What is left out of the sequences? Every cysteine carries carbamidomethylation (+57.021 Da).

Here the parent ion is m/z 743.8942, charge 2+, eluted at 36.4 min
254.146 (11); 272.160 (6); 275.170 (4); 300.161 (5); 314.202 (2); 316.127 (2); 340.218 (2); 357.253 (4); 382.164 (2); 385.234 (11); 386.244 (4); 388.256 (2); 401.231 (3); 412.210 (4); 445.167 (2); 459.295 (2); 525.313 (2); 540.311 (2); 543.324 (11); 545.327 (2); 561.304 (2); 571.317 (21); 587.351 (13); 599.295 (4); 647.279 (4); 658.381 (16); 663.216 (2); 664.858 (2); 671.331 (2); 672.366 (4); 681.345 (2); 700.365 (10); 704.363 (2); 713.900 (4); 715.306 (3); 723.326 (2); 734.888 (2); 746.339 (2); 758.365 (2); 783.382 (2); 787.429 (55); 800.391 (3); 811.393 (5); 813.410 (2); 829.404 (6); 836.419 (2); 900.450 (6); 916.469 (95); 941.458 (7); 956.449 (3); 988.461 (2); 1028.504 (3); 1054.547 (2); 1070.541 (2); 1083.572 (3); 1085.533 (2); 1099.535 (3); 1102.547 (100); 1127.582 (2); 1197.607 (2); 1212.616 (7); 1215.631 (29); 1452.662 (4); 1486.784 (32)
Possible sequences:
1. ASLLWEEAQAIAGK: 99%
Modifications: none | Elemental formula: C67H107N17O21 | Monoisotopic mass: 1485.7827 Da | Error: -6.0 ppm | Bond coverage: 10 of 13 | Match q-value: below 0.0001 | Organism: Periconia digitata | Stretches of unproven order: A1-S2, A12-K14
What each peak is: 275.170 y3; 388.256 y4; 459.295 y5; 587.351 y6; 658.381 y7; 787.429 y8; 916.469 y9; 1102.547 y10; 1215.631 y11; 664.858 y12²⁺; 272.160 b3; 571.317 b5; 700.365 b6; 829.404 b7; 900.450 b8; 1028.504 b9; 1099.535 b10; 1212.616 b11; 1085.533 y10-NH3; 1197.607 y11-H2O; 254.146 b3-H2O; 811.393 b7-H2O; 543.324 a5; 672.366 a6; 734.888 p-H2O²⁺; 1486.784 p; 316.127 internal-WE; 445.167 internal-WEE

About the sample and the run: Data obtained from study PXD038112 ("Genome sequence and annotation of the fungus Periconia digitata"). Sample origin: Periconia digitata. Sample conditions: strain: Y3 (CNCM I-4278); material: mycelium. Enzymatic digestion was performed using trypsin. Recorded on timsTOF Pro.